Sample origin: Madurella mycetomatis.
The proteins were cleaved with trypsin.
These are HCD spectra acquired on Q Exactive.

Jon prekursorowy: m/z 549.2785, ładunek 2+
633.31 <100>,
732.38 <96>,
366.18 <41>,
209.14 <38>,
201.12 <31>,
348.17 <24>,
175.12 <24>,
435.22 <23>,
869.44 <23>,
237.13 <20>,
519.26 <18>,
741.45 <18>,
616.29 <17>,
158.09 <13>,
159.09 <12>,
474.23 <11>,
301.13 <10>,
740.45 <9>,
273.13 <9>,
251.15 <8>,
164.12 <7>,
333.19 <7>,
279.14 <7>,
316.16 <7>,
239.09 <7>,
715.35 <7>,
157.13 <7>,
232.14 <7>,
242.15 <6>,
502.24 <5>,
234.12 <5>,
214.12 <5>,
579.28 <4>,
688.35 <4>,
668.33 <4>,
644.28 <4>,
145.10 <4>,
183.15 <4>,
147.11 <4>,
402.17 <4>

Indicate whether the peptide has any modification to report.
Modifications to report: none.

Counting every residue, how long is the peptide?
9 residues long.

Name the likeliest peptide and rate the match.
{"DIHVNWTGR": "99%"}

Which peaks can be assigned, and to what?
175.12 y1, 232.14 y2, 333.19 y3, 519.26 y4, 633.31 y5, 732.38 y6, 869.44 y7, 435.22 y7²⁺, 366.18 b3, 158.09 y1-NH3, 316.16 y3-NH3, 502.24 y4-NH3, 616.29 y5-NH3, 715.35 y6-NH3, 348.17 b3-H2O, 201.12 a2, 209.14 internal-HV-CO, 214.12 internal-VN, 237.13 internal-HV, 251.15 internal-IH, 273.13 internal-NW-CO, 301.13 internal-NW, 402.17 internal-NWT, 159.09 imm W